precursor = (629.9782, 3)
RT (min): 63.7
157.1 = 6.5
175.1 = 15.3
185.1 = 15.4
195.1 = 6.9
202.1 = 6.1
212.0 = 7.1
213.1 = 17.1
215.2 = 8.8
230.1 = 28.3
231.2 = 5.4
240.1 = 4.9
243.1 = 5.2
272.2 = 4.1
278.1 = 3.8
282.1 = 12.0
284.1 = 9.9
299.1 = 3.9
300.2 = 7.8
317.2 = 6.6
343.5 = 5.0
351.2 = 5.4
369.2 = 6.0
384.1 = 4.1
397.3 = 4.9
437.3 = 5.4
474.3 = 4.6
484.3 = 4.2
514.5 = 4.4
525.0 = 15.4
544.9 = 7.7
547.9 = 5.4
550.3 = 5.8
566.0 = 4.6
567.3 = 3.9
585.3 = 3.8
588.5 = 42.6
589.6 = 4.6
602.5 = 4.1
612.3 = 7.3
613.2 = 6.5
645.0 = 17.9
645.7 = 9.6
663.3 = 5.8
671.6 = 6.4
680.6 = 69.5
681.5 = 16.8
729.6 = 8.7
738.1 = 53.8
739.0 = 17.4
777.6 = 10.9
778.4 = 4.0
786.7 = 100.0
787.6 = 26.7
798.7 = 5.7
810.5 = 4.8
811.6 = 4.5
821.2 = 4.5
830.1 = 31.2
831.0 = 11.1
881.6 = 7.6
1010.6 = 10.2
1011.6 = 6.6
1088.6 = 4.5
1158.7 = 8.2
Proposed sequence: DNSPDALSSWEELLRR
Est. probability: 0.99
Modifications: none
Elemental formula: C80H126N24O29
Calculated monoisotopic mass: 1886.9123 Da
Error: +0.3 ppm
Intensity explained: 57%
Cleavages seen: 8 of 15
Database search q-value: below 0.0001
Protein match: Pre-B-cell leukemia transcription factor-interacting protein 1 (Pbxip1, Q3TVI8)
Residues: 561-576
Peak labels:
157.1 = 6.5 ?
175.1 = 15.3 y_1
185.1 = 15.4 ?
195.1 = 6.9 ?
202.1 = 6.1 a_2
212.0 = 7.1 b_2-H2O
213.1 = 17.1 b_2-NH3
215.2 = 8.8 ?
230.1 = 28.3 b_2
231.2 = 5.4 ?
240.1 = 4.9 ?
243.1 = 5.2 ?
272.2 = 4.1 ?
278.1 = 3.8 ?
282.1 = 12.0 ?
284.1 = 9.9 ?
299.1 = 3.9 b_3-H2O
300.2 = 7.8 ?
317.2 = 6.6 b_3
343.5 = 5.0 ?
351.2 = 5.4 ?
369.2 = 6.0 ?
384.1 = 4.1 ?
397.3 = 4.9 ?
437.3 = 5.4 ?
474.3 = 4.6 ?
484.3 = 4.2 ?
514.5 = 4.4 ?
525.0 = 15.4 y_13(3+)
544.9 = 7.7 y_8(2+)
547.9 = 5.4 ?
550.3 = 5.8 ?
566.0 = 4.6 ?
567.3 = 3.9 ?
585.3 = 3.8 ?
588.5 = 42.6 y_9(2+)
589.6 = 4.6 ?
602.5 = 4.1 ?
612.3 = 7.3 ?
613.2 = 6.5 ?
645.0 = 17.9 y_10(2+)
645.7 = 9.6 ?
663.3 = 5.8 ?
671.6 = 6.4 ?
680.6 = 69.5 y_11(2+)
681.5 = 16.8 ?
729.6 = 8.7 ?
738.1 = 53.8 y_12(2+)
739.0 = 17.4 ?
777.6 = 10.9 y_13-H2O(2+)
778.4 = 4.0 ?
786.7 = 100.0 y_13(2+)
787.6 = 26.7 ?
798.7 = 5.7 ?
810.5 = 4.8 ?
811.6 = 4.5 ?
821.2 = 4.5 ?
830.1 = 31.2 y_14(2+)
831.0 = 11.1 ?
881.6 = 7.6 ?
1010.6 = 10.2 ?
1011.6 = 6.6 ?
1088.6 = 4.5 y_8
1158.7 = 8.2 y_9-NH3

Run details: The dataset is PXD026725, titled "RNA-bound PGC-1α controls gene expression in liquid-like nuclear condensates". The sample originates from Mus musculus. Digested with trypsin. Low-resolution MS/MS; allow 0.5 m/z on fragment masses.